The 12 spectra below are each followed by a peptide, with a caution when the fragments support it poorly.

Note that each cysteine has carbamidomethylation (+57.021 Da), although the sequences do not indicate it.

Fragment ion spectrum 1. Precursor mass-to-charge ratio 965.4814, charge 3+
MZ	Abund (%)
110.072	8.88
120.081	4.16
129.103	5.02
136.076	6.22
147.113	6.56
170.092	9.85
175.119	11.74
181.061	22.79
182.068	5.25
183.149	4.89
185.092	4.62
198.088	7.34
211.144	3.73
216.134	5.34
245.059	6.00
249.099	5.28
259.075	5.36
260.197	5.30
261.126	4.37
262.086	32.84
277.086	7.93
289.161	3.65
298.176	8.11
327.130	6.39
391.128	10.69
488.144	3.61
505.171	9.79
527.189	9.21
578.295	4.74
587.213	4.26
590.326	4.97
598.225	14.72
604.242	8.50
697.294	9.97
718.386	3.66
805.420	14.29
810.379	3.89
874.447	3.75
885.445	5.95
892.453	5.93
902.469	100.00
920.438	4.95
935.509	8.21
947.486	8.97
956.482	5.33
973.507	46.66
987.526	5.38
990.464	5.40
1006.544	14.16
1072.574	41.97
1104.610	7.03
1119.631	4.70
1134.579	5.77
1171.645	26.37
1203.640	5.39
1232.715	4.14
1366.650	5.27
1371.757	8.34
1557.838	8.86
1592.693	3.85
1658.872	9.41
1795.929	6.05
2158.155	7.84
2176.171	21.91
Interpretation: NM[Oxidation]ENVDPLGIHTGESIVVAPSQTLSNR, probability 99%
Chemical formula: C121H200N36O44S; Calculated monoisotopic mass: 2893.4240 Da; Bonds covered: 18 of 26; Specificity: one end was not made by the enzyme; Stretches of unproven order: N1-M2, P7-I10, G13-E14, S15-I16, T23-S25
Assigned peaks: 110.07 immonium H, 175.12 y1, 183.15 internal PL-CO, 185.09 internal PS, 198.09 b2-CH4SO, 211.14 internal PL, 245.06 b2-NH3, 259.08 internal M[Oxidation]E-H2O, 262.09 b2, 277.09 internal M[Oxidation]E, 289.16 y2, 327.13 b3-CH4SO, 391.13 b3, 488.14 b4-NH3, 505.17 b4, 587.21 b5-NH3, 590.33 y5, 604.24 b5, 718.39 y6, 805.42 y7, 885.45 y8-NH3, 902.47 y8, 956.48 y9-NH3, 973.51 y9, 1072.57 y10, 1171.65 y11, 1371.76 y13, 1557.84 y15, 1592.69 b15-H2O, 1658.87 y16, 1795.93 y17, 2158.16 y21-H2O, 2176.17 y21

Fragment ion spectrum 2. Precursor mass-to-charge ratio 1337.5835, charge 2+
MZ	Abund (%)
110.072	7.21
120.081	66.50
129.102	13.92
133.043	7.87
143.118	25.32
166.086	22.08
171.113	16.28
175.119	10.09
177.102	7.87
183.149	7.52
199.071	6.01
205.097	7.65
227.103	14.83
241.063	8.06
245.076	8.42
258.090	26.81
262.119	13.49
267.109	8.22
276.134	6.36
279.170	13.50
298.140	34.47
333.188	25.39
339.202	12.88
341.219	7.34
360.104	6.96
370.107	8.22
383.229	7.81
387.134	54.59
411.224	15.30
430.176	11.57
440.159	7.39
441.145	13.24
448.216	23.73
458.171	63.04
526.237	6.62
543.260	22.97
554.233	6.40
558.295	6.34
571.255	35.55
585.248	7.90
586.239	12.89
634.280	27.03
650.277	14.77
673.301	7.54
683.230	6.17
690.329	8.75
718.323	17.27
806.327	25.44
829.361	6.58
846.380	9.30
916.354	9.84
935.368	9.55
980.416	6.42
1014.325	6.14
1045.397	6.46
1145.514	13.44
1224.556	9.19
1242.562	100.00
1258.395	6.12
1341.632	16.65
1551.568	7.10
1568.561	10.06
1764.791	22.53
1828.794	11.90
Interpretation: CPEALFQPSFLGM[Oxidation]EACGIHETTY, probability 90%
Chemical formula: C117H172N28O38S3; Calculated monoisotopic mass: 2673.1549 Da; Bonds covered: 8 of 22; Specificity: one end was not made by the enzyme; Stretches of unproven order: C1-P2, P8-A15, C16-I18, H19-Y23
Assigned peaks: 110.07 immonium H, 120.08 immonium F, 133.04 a1, 258.09 b2, 298.14 internal PEA, 387.13 b3, 411.22 internal PEAL, 430.18 a4, 440.16 b4-H2O, 458.17 b4, 543.26 a5, 558.30 internal PEALF, 571.26 b5, 650.28 y5, 690.33 a6, 718.32 b6, 829.36 b7-NH3, 846.38 b7, 980.42 y8, 1764.79 y16-CH4SO, 1828.79 y16

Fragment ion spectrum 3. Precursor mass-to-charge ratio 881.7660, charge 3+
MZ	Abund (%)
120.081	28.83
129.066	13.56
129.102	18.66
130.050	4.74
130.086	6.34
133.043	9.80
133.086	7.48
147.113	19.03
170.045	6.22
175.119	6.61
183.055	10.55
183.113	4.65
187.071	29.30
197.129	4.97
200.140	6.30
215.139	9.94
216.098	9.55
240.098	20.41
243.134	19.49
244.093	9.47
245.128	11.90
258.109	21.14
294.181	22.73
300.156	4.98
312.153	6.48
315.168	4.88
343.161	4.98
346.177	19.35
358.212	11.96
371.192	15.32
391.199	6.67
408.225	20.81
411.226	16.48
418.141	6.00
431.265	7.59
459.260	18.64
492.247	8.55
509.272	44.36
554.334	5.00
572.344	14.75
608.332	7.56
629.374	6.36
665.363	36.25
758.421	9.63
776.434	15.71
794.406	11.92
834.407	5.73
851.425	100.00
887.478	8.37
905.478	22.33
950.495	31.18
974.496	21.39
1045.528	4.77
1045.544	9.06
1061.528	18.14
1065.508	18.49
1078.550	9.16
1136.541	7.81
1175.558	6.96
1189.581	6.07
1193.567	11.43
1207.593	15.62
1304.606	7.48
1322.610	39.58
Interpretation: TPFILGFECAGEIEQVGEGVTNFK via the M+1 peak, probability 99%
Chemical formula: C119H180N28O38S; Calculated monoisotopic mass: 2641.2734 Da; Bonds covered: 19 of 23; Stretches of unproven order: T1-F3, G6-F7, G19-V20
Assigned peaks: 120.08 immonium F, 129.07 internal AG, 129.10 y1-H2O, 130.09 y1-NH3, 133.04 immonium C(cam), 147.11 y1, 187.07 internal GE, 215.14 internal EI-CO, 216.10 internal TN, 240.10 internal EQ-H2O, 243.13 internal EI, 244.09 internal GEG, 245.13 internal PF, 258.11 internal EQ, 294.18 y2, 300.16 internal GEI, 315.17 internal VTN, 343.16 internal VGEG, 346.18 b3, 358.21 internal PFI, 371.19 internal IEQ, 391.20 y3-NH3, 408.23 y3, 418.14 internal ECAG, 431.27 a4, 459.26 b4, 492.25 y4-NH3, 509.27 y4, 554.33 b5-H2O, 572.34 b5, 665.36 y6, 758.42 b7-H2O, 776.43 b7, 794.41 y7, 834.41 y8-NH3, 851.43 y8, 905.48 b8, 950.50 y9, 1061.53 y10-NH3, 1065.51 b9, 1078.55 y10, 1136.54 b10, 1175.56 b11-H2O, 1189.58 y11-H2O, 1193.57 b11, 1207.59 y11, 1304.61 b12-H2O, 1322.61 b12

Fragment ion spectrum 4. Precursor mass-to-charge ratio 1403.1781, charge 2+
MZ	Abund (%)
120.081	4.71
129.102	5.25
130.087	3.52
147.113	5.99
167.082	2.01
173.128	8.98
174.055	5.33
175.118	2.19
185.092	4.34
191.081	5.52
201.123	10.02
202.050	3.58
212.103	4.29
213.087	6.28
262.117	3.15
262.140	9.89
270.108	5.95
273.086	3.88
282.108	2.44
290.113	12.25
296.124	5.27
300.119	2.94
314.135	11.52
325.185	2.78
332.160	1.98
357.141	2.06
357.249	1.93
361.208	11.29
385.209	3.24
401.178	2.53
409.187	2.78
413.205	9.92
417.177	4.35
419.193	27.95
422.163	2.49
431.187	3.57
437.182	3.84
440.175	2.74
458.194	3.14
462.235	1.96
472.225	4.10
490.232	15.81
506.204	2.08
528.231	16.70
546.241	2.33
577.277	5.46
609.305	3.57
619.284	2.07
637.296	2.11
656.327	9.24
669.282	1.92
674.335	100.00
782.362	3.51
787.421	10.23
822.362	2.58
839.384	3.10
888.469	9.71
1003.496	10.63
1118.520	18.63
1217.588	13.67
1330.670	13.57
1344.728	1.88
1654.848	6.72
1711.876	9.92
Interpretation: SIW[Dioxidation]AFGPDSTGPNILVDDTLPSEVDK, probability 90%
Chemical formula: C124H189N29O45; Calculated monoisotopic mass: 2804.3392 Da; Bonds covered: 17 of 25; Stretches of unproven order: S1-I2, G6-T10, P12-I14, S22-E23
Assigned peaks: 120.08 immonium F, 129.10 y1-H2O, 130.09 y1-NH3, 147.11 y1, 167.08 internal PS-H2O, 173.13 a2, 185.09 internal PS, 201.12 b2, 212.10 internal PN, 213.09 internal PD, 262.12 internal W[Dioxidation]A-CO, 262.14 y2, 270.11 internal GPD, 282.11 internal PDS-H2O, 290.11 internal W[Dioxidation]A, 296.12 internal PSE-H2O, 300.12 internal PDS, 314.14 internal PSE, 325.19 internal PNI, 332.16 internal IW[Dioxidation], 357.14 internal GPDS, 361.21 y3, 401.18 b3-H2O, 413.21 internal PSEV, 417.18 internal FGPD, 419.19 b3, 437.18 internal W[Dioxidation]AF, 462.24 a4, 490.23 b4, 528.23 internal PSEVD, 577.28 y5, 609.31 a5, 619.28 b5-H2O, 637.30 b5, 656.33 y6-H2O, 674.34 y6, 787.42 y7, 888.47 y8, 1003.50 y9, 1118.52 y10, 1217.59 y11, 1330.67 y12, 1654.85 y15, 1711.88 y16

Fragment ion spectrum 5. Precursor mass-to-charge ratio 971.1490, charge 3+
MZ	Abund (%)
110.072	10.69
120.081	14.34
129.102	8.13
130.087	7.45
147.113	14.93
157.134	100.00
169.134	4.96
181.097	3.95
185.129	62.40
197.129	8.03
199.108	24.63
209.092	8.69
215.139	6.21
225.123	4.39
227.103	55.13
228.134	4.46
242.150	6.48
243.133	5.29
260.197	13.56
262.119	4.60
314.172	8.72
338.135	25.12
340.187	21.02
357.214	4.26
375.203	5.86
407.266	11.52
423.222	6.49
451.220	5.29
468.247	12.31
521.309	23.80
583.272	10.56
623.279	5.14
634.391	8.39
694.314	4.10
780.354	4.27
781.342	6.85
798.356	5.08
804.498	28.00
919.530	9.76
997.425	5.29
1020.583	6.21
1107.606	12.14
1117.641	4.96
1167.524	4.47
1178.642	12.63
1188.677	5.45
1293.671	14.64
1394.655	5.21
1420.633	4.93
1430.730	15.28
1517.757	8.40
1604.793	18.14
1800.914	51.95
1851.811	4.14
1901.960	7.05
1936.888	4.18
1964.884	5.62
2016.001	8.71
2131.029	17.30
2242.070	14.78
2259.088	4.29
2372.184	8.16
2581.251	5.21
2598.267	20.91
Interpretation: AIEPELQDNTPVSSHDASTN[Deamidated]GLINFLK, probability 99%
Chemical formula: C126H199N33O46; Calculated monoisotopic mass: 2910.4247 Da; Bonds covered: 22 of 26; Protein: Glucose-6-phosphate isomerase (SFRICE_001351, A0A2H1V8Q8); Protein positions: 555-581; Species: Spodoptera frugiperda; Stretches of unproven order: A1-I2, P4-E5, P11-V12, G21-L22
Assigned peaks: 110.07 immonium H, 120.08 immonium F, 129.10 y1-H2O, 130.09 y1-NH3, 147.11 y1, 157.13 a2, 169.13 internal PV-CO, 181.10 internal TP-H2O, 185.13 b2, 197.13 internal PV, 199.11 internal TP, 209.09 internal EP-H2O, 215.14 internal IE-CO, 225.12 internal IE-H2O, 227.10 internal EP, 228.13 internal IN, 242.15 internal LQ, 243.13 internal IE, 260.20 y2, 262.12 internal NF, 314.17 b3, 340.19 internal IEP, 375.20 internal INF, 407.27 y3, 468.25 internal PELQ, 521.31 y4, 583.27 internal PELQD, 623.28 internal PVSSHD, 634.39 y5, 804.50 y7, 919.53 y8, 1020.58 y9, 1107.61 y10, 1178.64 y11, 1293.67 y12, 1430.73 y13, 1517.76 y14, 1604.79 y15, 1800.91 y17, 1901.96 y18, 2016.00 y19, 2131.03 y20, 2242.07 y21-NH3, 2259.09 y21, 2372.18 y22, 2581.25 y24-NH3, 2598.27 y24

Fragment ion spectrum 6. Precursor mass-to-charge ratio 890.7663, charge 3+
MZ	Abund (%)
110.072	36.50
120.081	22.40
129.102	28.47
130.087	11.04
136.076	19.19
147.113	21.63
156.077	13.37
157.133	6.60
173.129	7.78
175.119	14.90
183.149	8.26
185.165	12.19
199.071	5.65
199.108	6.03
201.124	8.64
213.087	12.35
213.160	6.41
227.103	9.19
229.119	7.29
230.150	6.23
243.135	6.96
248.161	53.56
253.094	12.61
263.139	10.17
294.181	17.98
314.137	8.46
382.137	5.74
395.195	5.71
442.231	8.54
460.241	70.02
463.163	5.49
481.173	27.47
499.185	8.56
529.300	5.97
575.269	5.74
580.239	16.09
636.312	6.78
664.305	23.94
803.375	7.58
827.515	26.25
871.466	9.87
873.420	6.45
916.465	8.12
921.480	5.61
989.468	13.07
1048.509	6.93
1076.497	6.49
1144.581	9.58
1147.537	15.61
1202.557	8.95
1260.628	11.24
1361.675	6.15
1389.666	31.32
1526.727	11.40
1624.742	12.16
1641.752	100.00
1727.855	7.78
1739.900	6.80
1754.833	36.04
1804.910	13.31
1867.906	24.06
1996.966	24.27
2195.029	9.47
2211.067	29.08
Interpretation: unknown

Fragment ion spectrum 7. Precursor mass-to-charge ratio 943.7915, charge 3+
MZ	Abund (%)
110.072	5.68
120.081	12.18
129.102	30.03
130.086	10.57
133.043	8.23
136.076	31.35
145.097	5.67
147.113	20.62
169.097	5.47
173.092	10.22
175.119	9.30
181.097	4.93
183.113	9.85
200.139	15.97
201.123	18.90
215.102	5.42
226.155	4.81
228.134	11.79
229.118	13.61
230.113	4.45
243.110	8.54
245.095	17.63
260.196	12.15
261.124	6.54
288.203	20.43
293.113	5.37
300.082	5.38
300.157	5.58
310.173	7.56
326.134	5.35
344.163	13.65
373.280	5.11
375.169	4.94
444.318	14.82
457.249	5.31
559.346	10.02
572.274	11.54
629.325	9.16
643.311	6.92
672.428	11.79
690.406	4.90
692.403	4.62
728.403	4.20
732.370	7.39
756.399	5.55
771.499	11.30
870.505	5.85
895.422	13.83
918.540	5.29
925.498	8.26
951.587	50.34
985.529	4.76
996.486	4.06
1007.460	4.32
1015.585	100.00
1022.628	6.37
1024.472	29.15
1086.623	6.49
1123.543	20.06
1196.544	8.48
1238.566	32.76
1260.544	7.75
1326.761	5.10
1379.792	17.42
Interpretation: KPYTQNYEVDLDDCAPM[Oxidation]VLDALLK via the M+2 peak, probability 99%
Chemical formula: C124H195N29O42S2; Calculated monoisotopic mass: 2826.3456 Da; Bonds covered: 16 of 23; Stretches of unproven order: K1-P2, Y3-N6, L11-C14
Assigned peaks: 129.10 y1-H2O, 130.09 y1-NH3, 133.04 immonium C(cam), 136.08 immonium Y, 147.11 y1, 169.10 internal AP, 201.12 internal EV-CO, 215.10 internal VD, 226.16 b2, 229.12 internal EV, 230.11 internal TQ, 243.11 internal QN, 245.10 internal PM[Oxidation], 260.20 y2, 261.12 internal PY, 293.11 internal YE, 300.16 internal LDA, 344.16 internal PM[Oxidation]V, 373.28 y3, 444.32 y4, 457.25 internal PM[Oxidation]VL, 559.35 y5, 572.27 internal PM[Oxidation]VLD, 643.31 internal PM[Oxidation]VLDA, 672.43 y6, 732.37 b6, 771.50 y7, 895.42 b7, 918.54 y8, 951.59 y9-CH4SO, 1015.59 y9, 1022.63 y10-CH4SO, 1024.47 b8, 1086.62 y10, 1123.54 b9, 1238.57 b10

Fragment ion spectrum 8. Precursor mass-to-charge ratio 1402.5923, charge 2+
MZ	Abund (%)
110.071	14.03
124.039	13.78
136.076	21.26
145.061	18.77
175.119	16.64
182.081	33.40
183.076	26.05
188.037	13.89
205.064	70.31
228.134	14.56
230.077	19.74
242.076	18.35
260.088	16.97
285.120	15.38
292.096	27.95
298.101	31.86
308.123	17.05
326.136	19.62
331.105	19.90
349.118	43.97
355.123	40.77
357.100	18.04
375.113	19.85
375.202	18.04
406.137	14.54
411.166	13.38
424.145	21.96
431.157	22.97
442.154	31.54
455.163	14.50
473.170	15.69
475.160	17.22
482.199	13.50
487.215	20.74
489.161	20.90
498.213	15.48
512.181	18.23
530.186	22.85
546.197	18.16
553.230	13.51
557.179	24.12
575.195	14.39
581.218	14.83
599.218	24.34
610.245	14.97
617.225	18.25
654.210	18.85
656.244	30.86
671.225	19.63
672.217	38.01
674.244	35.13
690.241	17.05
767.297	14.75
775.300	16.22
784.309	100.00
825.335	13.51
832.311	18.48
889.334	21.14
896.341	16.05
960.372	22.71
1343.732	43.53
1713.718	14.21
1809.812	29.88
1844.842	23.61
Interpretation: EADGSDNLEGFVLCHSIAGGTGSGM[Oxidation]GSY, probability 90%
Chemical formula: C115H174N32O46S2; Calculated monoisotopic mass: 2803.1701 Da; Bonds covered: 11 of 27; Specificity: one end was not made by the enzyme; Stretches of unproven order: E1-D6, N7-I17, G26-S27
Assigned peaks: 110.07 immonium H, 136.08 immonium Y, 145.06 internal GS, 182.08 y1, 183.08 b2-H2O, 205.06 internal GM[Oxidation], 228.13 internal NL, 230.08 internal DN, 242.08 internal DGS-H2O, 260.09 internal DGS, 292.10 internal SGM[Oxidation], 298.10 b3-H2O, 308.12 y3-H2O, 326.14 y3, 349.12 internal GSGM[Oxidation], 355.12 b4-H2O, 375.11 internal DGSD, 442.15 b5-H2O, 455.16 y4-H2O, 473.17 y4, 498.21 internal LCHS, 512.18 y5-H2O, 530.19 y5, 557.18 b6-H2O, 575.20 b6, 599.22 y6-H2O, 610.25 y7-CH4SO, 617.23 y6, 656.24 y7-H2O, 671.23 b7-H2O, 672.22 b7-NH3, 674.24 y7, 775.30 y8, 784.31 b8-H2O, 825.34 y10-CH4SO, 832.31 y9, 889.33 y10, 960.37 y11, 1713.72 b16-H2O, 1809.81 y19-CH4SO

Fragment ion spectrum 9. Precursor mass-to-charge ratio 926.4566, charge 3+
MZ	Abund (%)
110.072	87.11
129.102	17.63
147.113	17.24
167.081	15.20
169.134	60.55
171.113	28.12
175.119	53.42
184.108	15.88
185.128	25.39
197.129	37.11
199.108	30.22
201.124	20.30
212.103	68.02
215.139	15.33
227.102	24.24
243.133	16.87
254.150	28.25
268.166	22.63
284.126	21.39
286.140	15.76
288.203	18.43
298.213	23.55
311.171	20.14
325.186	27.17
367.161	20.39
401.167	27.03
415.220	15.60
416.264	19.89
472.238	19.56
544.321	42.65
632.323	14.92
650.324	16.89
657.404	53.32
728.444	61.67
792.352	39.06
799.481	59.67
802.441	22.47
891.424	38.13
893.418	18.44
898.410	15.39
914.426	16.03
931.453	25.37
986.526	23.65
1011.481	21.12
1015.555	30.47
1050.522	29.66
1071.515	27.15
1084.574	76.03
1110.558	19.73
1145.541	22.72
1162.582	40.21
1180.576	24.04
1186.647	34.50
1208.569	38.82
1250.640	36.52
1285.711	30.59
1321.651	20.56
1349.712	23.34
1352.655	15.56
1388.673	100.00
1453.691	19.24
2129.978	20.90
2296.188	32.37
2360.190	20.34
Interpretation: ATLEVGNVM[Oxidation]PVGAMPEGTIVCNLEEK via the M+3 peak, probability 90%
Chemical formula: C117H196N30O41S3; Calculated monoisotopic mass: 2773.3336 Da; Bonds covered: 8 of 25; Protein: Large ribosomal subunit protein uL2 (RpL8, Q95V39); Protein positions: 94-119; Species: Spodoptera frugiperda; Stretches of unproven order: A1-E4, V5-M9, P10-M14, P15-E16, G17-I19, N22-E25
Assigned peaks: 129.10 y1-H2O, 147.11 y1, 254.15 internal PVG, 268.17 b3-H2O, 284.13 internal PEG, 286.14 internal EVG, 325.19 internal PVGA, 415.22 b4, 632.32 y5, 792.35 y6, 891.42 y7, 914.43 b9-NH3, 931.45 b9, 1011.48 b10-NH3, 1110.56 b11-NH3, 1145.54 y10-NH3, 1162.58 y10, 1180.58 y22(2+), 1388.67 y12

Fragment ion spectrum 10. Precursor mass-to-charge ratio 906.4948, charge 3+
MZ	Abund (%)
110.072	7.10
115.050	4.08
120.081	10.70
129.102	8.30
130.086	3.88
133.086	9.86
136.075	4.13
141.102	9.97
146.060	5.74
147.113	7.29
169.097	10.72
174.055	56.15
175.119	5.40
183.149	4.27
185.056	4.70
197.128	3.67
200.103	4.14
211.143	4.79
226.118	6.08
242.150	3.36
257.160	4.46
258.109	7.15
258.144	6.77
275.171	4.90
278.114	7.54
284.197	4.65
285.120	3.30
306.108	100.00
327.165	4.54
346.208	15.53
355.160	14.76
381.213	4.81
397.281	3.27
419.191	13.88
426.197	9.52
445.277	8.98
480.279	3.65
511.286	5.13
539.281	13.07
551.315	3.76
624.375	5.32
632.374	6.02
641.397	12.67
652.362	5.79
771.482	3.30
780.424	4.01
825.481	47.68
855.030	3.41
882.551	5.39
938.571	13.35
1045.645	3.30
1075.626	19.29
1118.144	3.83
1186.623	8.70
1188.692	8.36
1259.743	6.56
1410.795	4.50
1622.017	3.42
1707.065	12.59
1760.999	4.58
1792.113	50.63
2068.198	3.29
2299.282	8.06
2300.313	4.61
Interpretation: SW[Dioxidation]LPAGEALLQM[Oxidation]IAIHLPSPVVAQK, probability 90%
Chemical formula: C124H201N31O35S; Calculated monoisotopic mass: 2716.4622 Da; Bonds covered: 12 of 24; Stretches of unproven order: S1-W2, P4-L9, L10-I13, A14-I15, P18-S19, P20-V21
Assigned peaks: 110.07 immonium H, 129.10 y1-H2O, 130.09 y1-NH3, 141.10 internal PA-CO, 147.11 y1, 169.10 internal PA, 183.15 internal LP-CO, 197.13 internal PV, 200.10 internal AQ, 211.14 internal LP, 226.12 internal PAG, 242.15 internal LQ, 257.16 y2-H2O, 258.11 internal AGE, 258.14 y2-NH3, 275.17 y2, 278.11 a2, 306.11 b2, 346.21 y3, 355.16 internal PAGE, 381.21 internal PSPV, 419.19 b3, 426.20 internal PAGEA, 445.28 y4, 480.28 internal PSPVV, 539.28 internal PAGEAL, 551.32 internal PSPVVA, 624.38 y6-NH3, 641.40 y6, 825.48 y8, 938.57 y9, 1075.63 y10, 1259.74 y12, 1761.00 y16, 2299.28 y22

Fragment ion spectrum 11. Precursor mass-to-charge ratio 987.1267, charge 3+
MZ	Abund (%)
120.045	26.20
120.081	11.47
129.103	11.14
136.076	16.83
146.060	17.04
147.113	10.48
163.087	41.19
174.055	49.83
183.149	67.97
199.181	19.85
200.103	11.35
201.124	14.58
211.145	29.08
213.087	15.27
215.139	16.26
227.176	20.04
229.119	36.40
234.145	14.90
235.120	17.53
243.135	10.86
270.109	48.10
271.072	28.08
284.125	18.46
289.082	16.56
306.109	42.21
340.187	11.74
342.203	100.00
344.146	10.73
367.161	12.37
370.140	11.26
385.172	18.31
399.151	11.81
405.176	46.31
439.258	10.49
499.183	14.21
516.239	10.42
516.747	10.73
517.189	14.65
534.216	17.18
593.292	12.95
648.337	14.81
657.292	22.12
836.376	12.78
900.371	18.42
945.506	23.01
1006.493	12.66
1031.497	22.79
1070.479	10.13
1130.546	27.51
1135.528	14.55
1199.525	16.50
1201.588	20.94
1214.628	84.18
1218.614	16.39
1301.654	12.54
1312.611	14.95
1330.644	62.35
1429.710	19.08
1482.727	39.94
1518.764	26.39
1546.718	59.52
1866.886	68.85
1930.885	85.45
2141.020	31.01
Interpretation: W[Trp->Kynurenin]DVEIGDPIPDATPHIEGIGADFM[Oxidation]ESK, probability 90%
Chemical formula: C130H195N31O46S; Calculated monoisotopic mass: 2958.3593 Da; Bonds covered: 13 of 26; Stretches of unproven order: W1-D2, I5-D7, P8-I9, P10-A12, P14-I16, G18-I19, G20-D22, F23-E25
Assigned peaks: 120.08 immonium F, 129.10 y1-H2O, 147.11 y1, 163.09 a1, 234.15 y2, 270.11 internal GDP, 284.13 internal PDA, 306.11 b2, 342.20 internal VEI, 344.15 internal DVE, 385.17 internal PDAT, 405.18 b3, 534.22 b4, 593.29 y5-CH4SO, 657.29 y5, 836.38 y8-CH4SO, 900.37 y8, 1070.48 y10, 1135.53 y11-CH4SO, 1199.53 y11, 1312.61 b12, 1482.73 y14-CH4SO, 1546.72 y14, 1866.89 y18-CH4SO, 1930.89 y18, 2141.02 y20

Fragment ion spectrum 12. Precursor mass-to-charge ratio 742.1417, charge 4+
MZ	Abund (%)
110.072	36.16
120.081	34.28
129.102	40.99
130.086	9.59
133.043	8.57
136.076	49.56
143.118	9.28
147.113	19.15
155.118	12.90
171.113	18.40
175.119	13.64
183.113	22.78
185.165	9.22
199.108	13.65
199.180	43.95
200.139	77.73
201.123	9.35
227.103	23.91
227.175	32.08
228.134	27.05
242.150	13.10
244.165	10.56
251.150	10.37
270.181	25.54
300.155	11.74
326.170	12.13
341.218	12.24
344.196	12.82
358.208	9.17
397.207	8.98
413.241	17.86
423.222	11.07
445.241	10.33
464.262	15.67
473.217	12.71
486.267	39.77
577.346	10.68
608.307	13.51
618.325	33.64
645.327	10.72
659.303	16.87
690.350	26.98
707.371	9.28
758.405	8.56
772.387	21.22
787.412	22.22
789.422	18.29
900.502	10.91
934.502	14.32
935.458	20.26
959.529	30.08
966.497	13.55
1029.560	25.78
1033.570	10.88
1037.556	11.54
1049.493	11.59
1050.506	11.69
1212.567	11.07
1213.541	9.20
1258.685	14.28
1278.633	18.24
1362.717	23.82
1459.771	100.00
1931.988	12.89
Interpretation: NIVHILEDVPSCKPPLDHLCELLPR via the M+1 peak, probability 90%
Chemical formula: C131H214N36O38S2; Calculated monoisotopic mass: 2963.5361 Da; Bonds covered: 11 of 24; Stretches of unproven order: N1-I2, V3-H4, L6-D8, P10-K13, P15-D17, C20-P24
Assigned peaks: 110.07 immonium H, 133.04 immonium C(cam), 175.12 y1, 200.14 a2, 228.13 b2, 326.17 internal PLD, 423.22 internal PPLD, 464.26 b4, 473.22 internal PSCK, 577.35 b5, 787.41 y6, 900.50 y7, 934.50 b8, 966.50 y16(2+), 1033.57 b9, 1037.56 y8, 1362.72 y11, 1459.77 y12, 1931.99 y16

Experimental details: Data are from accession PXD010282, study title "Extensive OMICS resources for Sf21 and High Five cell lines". Species listed for the study: Spodoptera frugiperda and Trichoplusia ni. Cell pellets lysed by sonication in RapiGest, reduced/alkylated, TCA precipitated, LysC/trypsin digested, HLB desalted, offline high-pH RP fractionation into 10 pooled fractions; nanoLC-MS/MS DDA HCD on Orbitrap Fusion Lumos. The proteins had been digested by trypsin. Multiply charged fragments may be listed at their singly charged m/z, since the data were charge-deconvoluted.